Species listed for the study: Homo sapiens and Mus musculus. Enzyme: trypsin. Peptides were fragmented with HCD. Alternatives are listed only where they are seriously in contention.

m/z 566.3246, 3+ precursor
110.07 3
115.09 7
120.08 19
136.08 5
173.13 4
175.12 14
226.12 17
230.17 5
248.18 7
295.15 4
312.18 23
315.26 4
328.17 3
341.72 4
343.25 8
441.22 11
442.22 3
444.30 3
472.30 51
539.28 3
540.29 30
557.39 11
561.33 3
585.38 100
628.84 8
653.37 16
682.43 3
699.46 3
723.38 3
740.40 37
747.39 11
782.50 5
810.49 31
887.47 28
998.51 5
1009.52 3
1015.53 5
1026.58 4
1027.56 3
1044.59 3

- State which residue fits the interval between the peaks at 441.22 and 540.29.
  The distance between the peaks is 99.07, which fits the residue mass of valine (V), 99.07.

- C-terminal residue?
  R = arginine.

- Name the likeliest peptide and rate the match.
  (tmt)-IELPQFSIVEHR
Confidence: 99%

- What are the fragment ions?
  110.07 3 immonium H
115.09 7 unknown
120.08 19 immonium F
136.08 5 unknown
173.13 4 unknown
175.12 14 y1
226.12 17 PQ internal
230.17 5 cleaved tag
248.18 7 unknown
295.15 4 y2-NH3
312.18 23 y2
315.26 4 a1
328.17 3 unknown
341.72 4 unknown
343.25 8 b1
441.22 11 y3
442.22 3 unknown
444.30 3 a2
472.30 51 b2
539.28 3 unknown
540.29 30 y4
557.39 11 a3
561.33 3 unknown
585.38 100 b3
628.84 8 unknown
653.37 16 y5
682.43 3 b4
699.46 3 unknown
723.38 3 y6-NH3
740.40 37 y6
747.39 11 unknown
782.50 5 a5
810.49 31 b5
887.47 28 y7
998.51 5 y8-NH3
1009.52 3 unknown
1015.53 5 y8
1026.58 4 b7-H2O
1027.56 3 b7-NH3
1044.59 3 b7